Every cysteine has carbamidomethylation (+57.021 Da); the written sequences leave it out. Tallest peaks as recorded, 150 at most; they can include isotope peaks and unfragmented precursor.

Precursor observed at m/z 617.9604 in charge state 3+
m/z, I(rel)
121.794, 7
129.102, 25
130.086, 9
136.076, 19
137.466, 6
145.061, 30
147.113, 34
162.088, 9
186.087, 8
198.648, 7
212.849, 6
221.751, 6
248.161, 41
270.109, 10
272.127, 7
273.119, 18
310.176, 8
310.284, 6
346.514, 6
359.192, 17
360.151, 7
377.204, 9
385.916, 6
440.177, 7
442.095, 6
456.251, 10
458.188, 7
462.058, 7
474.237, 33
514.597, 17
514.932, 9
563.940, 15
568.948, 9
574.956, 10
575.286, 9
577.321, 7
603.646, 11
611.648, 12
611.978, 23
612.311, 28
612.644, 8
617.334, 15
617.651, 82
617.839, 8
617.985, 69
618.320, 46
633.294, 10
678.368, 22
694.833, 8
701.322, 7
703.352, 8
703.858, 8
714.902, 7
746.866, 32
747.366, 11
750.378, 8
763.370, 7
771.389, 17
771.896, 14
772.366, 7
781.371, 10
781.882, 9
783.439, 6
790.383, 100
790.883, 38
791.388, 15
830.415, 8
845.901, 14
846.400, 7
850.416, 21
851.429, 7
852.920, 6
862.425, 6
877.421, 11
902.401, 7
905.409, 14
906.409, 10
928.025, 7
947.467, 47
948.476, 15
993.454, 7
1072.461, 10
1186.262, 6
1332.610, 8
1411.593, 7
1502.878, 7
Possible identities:
- SGQSSQRSSPGDTSIETK - firm, 99%
Modifications: none
Explained intensity: 49%
Backbone bonds with an ion: 11 of 17
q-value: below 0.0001
Neutral mass: 1850.859 Da
Peak identities: 129.102: y1-H2O | 130.086: y1-NH3 | 145.061: b2 | 147.113: y1 | 186.087: int GQ | 248.161: y2 | 270.109: int PGD | 272.127: int SSP | 273.119: b3 | 359.192: y3-H2O | 360.151: b4 | 377.204: y3 | 458.188: int PGDTS | 474.237: y9++ | 577.321: y5 | 678.368: y6 | 694.833: y13-NH3++ | 703.352: y13++ | 703.858: y13++ isotope | 746.866: y14++ | 747.366: y14++ isotope | 781.371: y15-H2O++ | 790.383: y15++ | 790.883: y15++ isotope | 791.388: y15++ 2nd isotope | 845.901: y16-NH3++ | 846.400: y16-NH3++ isotope | 850.416: y8 | 905.409: b9 | 906.409: b9 isotope | 947.467: y9 | 948.476: y9 isotope

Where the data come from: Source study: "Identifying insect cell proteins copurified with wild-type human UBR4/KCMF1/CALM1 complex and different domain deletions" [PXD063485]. This sample is of Trichoplusia ni origin. Experimental condition: strain: High Five cells; material: purified recombinant human UBR4/KCMF1/CALM1 complex with copurified insect proteins; extract: HisTrap affinity and size-exclusion purification. Enzymatic digestion was performed using trypsin. The mass spectrometer used was Orbitrap Exploris 480, with HCD as the fragmentation method.